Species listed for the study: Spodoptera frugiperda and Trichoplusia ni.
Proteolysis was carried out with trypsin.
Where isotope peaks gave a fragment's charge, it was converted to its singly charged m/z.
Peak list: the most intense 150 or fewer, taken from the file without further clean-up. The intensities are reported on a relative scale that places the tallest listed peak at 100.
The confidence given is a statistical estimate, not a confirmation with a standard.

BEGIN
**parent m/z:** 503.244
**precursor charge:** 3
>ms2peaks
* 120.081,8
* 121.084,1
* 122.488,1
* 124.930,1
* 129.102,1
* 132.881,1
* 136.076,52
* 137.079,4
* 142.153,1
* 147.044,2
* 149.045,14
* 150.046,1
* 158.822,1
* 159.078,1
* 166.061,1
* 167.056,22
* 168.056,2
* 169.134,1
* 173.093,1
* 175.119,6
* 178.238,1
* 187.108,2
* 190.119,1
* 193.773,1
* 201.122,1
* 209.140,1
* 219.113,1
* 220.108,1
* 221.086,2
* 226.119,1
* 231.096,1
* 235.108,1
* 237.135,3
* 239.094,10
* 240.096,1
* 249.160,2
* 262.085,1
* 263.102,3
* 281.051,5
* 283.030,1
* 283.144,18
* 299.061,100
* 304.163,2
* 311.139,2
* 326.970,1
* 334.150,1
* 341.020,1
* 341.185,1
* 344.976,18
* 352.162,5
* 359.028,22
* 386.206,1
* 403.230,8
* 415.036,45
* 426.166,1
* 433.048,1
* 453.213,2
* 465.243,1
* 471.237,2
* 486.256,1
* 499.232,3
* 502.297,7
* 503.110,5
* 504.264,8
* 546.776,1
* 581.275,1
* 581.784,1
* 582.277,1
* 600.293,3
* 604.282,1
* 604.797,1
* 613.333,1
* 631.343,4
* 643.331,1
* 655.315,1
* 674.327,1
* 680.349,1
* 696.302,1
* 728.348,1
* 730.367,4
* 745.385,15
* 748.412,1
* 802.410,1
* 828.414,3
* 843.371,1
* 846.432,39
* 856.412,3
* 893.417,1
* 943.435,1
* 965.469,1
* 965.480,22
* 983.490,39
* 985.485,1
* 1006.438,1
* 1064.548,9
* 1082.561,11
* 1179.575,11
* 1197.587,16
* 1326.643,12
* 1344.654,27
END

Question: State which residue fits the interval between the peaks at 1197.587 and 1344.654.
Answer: Subtraction gives 147.067, which matches the residue mass of phenylalanine (F) (147.068).

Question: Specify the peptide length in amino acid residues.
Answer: Length: 12 residues.

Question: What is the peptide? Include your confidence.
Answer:
1. YFDVHTNEVVER (confidence 99%)

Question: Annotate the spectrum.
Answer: 120.08 -> immonium F | 121.08 -> immonium F iso1 | 136.08 -> immonium Y | 137.08 -> immonium Y iso1 | 175.12 -> y1 | 209.14 -> int VH-CO | 235.11 -> int FD-CO | 237.14 -> int VH | 263.10 -> int FD | 283.14 -> a2 | 304.16 -> y2 | 311.14 -> b2 | 352.16 -> int DVH | 386.21 -> y3-NH3 | 403.23 -> y3 | 426.17 -> b3 | 453.21 -> int DVHT | 499.23 -> int FDVH | 613.33 -> y5-H2O | 631.34 -> y5 | 745.39 -> y6 | 828.41 -> y7-H2O | 846.43 -> y7 | 965.48 -> y8-H2O | 983.49 -> y8 | 1064.55 -> y9-H2O | 1082.56 -> y9 | 1179.58 -> y10-H2O | 1197.59 -> y10 | 1326.64 -> y11-H2O | 1344.65 -> y11

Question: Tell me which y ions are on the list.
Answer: y1, y2, y3, y5, y6, y7, y8, y9, y10 and y11.

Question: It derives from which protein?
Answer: Protein YIPF (LOC118270930, A0A2H1WTQ9, Spodoptera frugiperda), residues 75 to 86; it is shared, with other genes numbering 1.

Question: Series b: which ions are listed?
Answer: b2 and b3.